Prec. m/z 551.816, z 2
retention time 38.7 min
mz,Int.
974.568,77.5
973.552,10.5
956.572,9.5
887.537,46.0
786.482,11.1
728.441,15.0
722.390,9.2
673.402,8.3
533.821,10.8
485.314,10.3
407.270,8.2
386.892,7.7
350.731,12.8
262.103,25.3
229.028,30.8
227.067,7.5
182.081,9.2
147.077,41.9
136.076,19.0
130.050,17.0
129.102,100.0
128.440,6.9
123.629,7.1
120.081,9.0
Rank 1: KVKSWVIDQ
Match confidence: highly likely, 90%
Modifications: none | Matched intensity: 21% | Bonds covered: 3 of 8 | Protein match: Obg-like ATPase 1 (OLA1, Q9NTK5) | Position in protein: 188-196 | Protein's organism: Homo sapiens
Ion assignments: 147.077 y1, 262.103 y2, 728.441 b6, 956.572 b8, 130.050 y1-NH3

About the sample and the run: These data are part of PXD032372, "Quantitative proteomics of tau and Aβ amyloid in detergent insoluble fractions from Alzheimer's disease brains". The sample material stems from Homo sapiens. Recorded for this sample: material: frontal cortex; clinical group: Alzheimer's disease. Digested with Lys-N. Peptides were fragmented with HCD and the spectra were recorded on Orbitrap Eclipse.